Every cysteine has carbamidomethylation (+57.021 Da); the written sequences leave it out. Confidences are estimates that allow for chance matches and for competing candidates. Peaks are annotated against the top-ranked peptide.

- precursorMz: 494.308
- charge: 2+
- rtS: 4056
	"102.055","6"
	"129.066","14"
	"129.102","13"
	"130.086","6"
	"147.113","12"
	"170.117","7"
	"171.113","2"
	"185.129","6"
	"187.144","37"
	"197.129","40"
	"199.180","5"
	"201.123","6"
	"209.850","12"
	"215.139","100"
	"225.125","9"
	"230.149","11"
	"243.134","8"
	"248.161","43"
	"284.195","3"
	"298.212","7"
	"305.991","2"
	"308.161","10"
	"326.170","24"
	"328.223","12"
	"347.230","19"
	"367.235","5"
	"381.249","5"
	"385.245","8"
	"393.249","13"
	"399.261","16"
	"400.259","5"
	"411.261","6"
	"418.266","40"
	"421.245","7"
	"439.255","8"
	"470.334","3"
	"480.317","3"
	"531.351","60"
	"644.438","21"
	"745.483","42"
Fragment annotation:
| m/z | ion |
|---|---|
| 147.113 | y1 |
| 248.161 | y2 |
| 347.230 | y3 |
| 418.266 | y4 |
| 531.351 | y5 |
| 644.438 | y6 |
| 745.483 | y7 |
| 243.134 | b2 |
| 129.102 | y1-H2O |
| 130.086 | y1-NH3 |
| 230.149 | y2-H2O |
| 400.259 | y4-H2O |
| 201.123 | y4-NH3++ |
| 225.125 | b2-H2O |
| 326.170 | b3-H2O |
| 439.255 | b4-H2O |
| 102.055 | a1 |
| 215.139 | a2 |
| 171.113 | int AV |
| 185.129 | int LA |
| 284.195 | int LAV |
| 298.212 | int LLA |
| 328.223 | int ITL |
| 385.245 | int LAVT |
| 399.261 | int TLLA |
ID: EITLLAVTK
P(correct): 99%
Modifications: none | Matched intensity: 74% | Bonds covered: 7 of 8 | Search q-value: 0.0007 | From protein: Pyridoxal phosphate homeostasis protein (CD630_26230, Q182V8)

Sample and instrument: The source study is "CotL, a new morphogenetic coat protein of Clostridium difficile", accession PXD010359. Sampled organism(s): Clostridioides difficile 630. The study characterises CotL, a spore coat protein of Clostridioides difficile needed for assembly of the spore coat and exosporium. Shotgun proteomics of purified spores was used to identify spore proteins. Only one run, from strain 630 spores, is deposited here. Recorded for this sample: strain: 630; material: spores; extract: total spore proteins, urea 8 M. enzyme=trypsin. The measurements used Q Exactive HF as the mass spectrometer and HCD for fragmentation.